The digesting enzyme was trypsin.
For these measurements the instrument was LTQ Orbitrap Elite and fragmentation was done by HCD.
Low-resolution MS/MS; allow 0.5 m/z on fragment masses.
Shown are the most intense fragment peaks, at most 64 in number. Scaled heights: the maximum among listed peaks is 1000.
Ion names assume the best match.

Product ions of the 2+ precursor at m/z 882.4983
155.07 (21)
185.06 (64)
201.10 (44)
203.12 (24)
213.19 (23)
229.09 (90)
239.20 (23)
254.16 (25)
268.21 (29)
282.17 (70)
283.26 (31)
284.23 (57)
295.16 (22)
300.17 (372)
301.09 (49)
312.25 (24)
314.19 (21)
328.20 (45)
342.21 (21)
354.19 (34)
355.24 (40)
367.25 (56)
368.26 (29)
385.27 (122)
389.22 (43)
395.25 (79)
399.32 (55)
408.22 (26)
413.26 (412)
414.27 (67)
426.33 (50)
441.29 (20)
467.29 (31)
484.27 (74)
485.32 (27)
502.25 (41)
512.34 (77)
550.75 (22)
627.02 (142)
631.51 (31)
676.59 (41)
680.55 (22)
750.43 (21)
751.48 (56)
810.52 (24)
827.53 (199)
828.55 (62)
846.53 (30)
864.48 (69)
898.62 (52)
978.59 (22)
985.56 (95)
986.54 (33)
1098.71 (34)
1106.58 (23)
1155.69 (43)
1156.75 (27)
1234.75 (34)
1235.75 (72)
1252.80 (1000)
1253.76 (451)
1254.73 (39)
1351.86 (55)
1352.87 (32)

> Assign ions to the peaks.
y3 at 389.22, y4 at 502.25, y5 at 631.51, y7 at 827.53, y8 at 898.62, y9 at 985.56, y10 at 1098.71, y11 at 1155.69, y12 at 1252.80, y12^2 at 627.02, y13 at 1351.86, y13^2 at 676.59, b2 at 229.09, b3 at 300.17, b4 at 413.26, b5 at 512.34, y7-NH3 at 810.52, y12-NH3 at 1235.75, b3-H2O at 282.17, b4-H2O at 395.25, a2 at 201.10, a4 at 385.27, a8 at 751.48, b4 iso1 at 414.27, y7 iso1 at 828.55, y9 iso1 at 986.54, y11 iso1 at 1156.75, y12 iso1 at 1253.76, y13 iso1 at 1352.87

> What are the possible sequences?
* EVALVPGLSAPVEINQK, probability 99%